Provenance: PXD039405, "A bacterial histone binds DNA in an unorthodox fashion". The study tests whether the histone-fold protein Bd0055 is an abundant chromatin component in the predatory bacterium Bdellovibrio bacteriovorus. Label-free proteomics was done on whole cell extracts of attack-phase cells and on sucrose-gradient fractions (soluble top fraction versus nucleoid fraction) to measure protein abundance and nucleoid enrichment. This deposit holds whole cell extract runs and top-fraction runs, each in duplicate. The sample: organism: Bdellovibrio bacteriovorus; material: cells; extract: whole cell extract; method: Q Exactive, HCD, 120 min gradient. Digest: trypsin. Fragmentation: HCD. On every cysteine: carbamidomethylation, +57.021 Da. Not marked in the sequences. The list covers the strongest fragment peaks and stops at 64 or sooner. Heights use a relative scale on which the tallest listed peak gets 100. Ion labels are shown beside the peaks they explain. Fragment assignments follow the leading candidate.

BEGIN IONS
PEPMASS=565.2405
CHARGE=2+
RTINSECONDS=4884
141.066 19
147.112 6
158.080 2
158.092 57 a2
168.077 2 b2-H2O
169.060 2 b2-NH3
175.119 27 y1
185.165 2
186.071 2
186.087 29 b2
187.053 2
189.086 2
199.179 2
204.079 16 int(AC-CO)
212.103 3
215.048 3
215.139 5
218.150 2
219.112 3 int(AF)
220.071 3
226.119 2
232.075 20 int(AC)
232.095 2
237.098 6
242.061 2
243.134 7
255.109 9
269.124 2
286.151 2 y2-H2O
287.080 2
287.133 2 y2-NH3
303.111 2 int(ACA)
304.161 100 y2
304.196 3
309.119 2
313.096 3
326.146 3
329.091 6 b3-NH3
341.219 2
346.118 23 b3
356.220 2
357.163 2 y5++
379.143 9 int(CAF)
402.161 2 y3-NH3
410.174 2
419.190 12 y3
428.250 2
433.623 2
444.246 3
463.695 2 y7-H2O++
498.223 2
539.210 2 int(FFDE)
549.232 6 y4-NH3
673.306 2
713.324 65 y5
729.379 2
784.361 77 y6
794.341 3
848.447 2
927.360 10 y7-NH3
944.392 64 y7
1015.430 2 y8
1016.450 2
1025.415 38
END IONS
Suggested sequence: NACAFFDER
Estimated confidence: 99%
Theoretical neutral mass: 1128.4658 Da | Share of listed intensity explained: 77% | Cleavages seen: 7 of 8 | From protein: Coproporphyrinogen-III oxidase (B9G79_02220, A0A1Z3N4Q5) | Location: 426-434 | Measured neutral mass: 1128.466 Da